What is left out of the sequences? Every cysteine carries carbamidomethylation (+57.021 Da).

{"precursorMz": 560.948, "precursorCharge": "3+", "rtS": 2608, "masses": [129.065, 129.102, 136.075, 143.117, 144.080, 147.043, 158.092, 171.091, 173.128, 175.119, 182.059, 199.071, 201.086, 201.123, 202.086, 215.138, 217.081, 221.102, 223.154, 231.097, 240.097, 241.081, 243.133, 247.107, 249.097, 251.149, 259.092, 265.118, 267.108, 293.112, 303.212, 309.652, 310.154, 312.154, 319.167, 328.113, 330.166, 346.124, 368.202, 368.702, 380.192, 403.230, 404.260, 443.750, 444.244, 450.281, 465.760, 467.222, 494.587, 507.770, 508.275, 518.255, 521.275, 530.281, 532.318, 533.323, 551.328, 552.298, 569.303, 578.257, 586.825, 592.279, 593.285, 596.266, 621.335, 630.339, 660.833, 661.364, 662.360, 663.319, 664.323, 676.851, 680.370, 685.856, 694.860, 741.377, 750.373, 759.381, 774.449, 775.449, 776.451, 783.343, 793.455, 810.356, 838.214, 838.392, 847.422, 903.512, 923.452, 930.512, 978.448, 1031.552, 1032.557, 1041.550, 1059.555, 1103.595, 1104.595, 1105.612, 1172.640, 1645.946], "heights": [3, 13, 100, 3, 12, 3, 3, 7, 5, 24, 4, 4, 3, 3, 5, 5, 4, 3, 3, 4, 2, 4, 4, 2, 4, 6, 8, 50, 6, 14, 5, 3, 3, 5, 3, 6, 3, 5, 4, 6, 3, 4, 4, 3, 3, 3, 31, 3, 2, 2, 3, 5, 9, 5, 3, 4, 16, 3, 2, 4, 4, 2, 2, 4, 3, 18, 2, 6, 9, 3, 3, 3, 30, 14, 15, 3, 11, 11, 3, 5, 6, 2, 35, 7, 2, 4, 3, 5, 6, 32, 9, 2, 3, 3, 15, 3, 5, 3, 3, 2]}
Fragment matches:
136.075 Y immonium
158.092 y1-NH3
173.128 int. SL-CO
175.119 y1
199.071 int. ES-H2O
201.123 int. SL
215.138 int. LE-CO
217.081 int. ES
223.154 int. HL-CO
231.097 int. ET
241.081 int. EE-H2O
243.133 int. LE
249.097 int. EH-H2O
251.149 int. HL
259.092 int. EE
265.118 a2
267.108 int. EH
293.112 b2
303.212 y2
312.154 int. ESL-H2O
328.113 int. EES-H2O
330.166 int. ESL
346.124 int. EES
380.192 int. LEH
450.281 y3
465.760 y7 2+
467.222 int. SLEH
521.275 y8-H2O 2+
530.281 y8 2+
533.323 y4-H2O
551.328 y4
586.825 y9 2+
621.335 y10-H2O 2+
630.339 y10 2+
662.360 y5-H2O
680.370 y5
685.856 y11-H2O 2+
694.860 y11 2+
750.373 y12-H2O 2+
759.381 y12 2+
775.449 y6-H2O
793.455 y6
930.512 y7
1041.550 y8-H2O
1059.555 y8
1172.640 y9
Sequence: YEESLEHLETFKR
Confidence: 0.99
Mods: none
Molecular formula: C75H113N19O25
Calculated monoisotopic mass: 1679.8155 Da
Explained intensity: 73%
Bond coverage: 12 of 12
Neutral mass: 1679.822 Da
Order taken from the database: none

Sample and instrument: The biological material was derived from Homo sapiens. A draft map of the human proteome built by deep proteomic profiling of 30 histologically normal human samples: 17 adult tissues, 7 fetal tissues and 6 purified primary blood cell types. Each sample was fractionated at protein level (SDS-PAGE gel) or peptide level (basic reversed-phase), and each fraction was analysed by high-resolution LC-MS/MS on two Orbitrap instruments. Conditions of this sample: clinical group: histologically normal; time: fetal; material: heart; extract: basic reversed-phase peptide fractionation; method: basic reversed-phase fractionation, LTQ Orbitrap Elite; fraction: 23. Fragmentation technique: HCD.